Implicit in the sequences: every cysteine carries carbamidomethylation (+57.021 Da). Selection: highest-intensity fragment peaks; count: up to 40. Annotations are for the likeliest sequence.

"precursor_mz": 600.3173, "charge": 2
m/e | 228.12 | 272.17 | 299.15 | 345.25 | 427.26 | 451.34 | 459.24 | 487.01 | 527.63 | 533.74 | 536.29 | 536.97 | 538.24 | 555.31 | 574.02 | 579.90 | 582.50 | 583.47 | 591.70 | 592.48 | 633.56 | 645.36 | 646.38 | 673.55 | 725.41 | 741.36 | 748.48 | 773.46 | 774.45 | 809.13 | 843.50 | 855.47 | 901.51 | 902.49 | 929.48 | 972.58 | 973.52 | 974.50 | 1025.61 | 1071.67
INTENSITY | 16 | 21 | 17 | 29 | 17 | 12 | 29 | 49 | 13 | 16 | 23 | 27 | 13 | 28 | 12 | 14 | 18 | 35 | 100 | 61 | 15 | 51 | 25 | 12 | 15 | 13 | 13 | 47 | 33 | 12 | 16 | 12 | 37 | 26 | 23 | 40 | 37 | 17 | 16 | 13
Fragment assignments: 345.25 = y3, 459.24 = y4, 645.36 = y5, 773.46 = y6, 901.51 = y7, 451.34 = y7(2+), 972.58 = y8, 487.01 = y8(2+), 1071.67 = y9, 536.29 = y9(2+), 228.12 = b3, 299.15 = b4, 427.26 = b5, 555.31 = b6, 741.36 = b7, 855.47 = b8, 1025.61 = b10, 538.24 = b6-NH3, 591.70 = parent-H2O(2+), 646.38 = y5+i, 902.49 = y7+i
Likeliest peptide: GAVAQQWNGLR
Confidence in the match: 0.99
Modifications: none
Molecular formula: C52H82N18O15
Mass error: -0.5 ppm
Intensity explained: 60%
Bonds covered: 8 of 10
From protein: S1 motif domain-containing protein (CHLRE_09g403182v5, A0A2K3DF59)
Residues: 846-856
Neutral mass: 1198.620 Da
Stretches of unproven order: G1-A2, G9-L10

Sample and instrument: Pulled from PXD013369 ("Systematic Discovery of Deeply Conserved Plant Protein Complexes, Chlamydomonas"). The sample analysed here came from Chlamydomonas reinhardtii. The sample: run type: fraction series; strain: UTEX 2337 (cell wall-less); material: whole cells; extract: nuclear extract (CelLytic PN kit); method: size exclusion fractionation (BioSep-SEC-s4000), Orbitrap Fusion; fraction: 27. Cleavage enzyme: trypsin. Fragment tolerance: 0.5 m/z.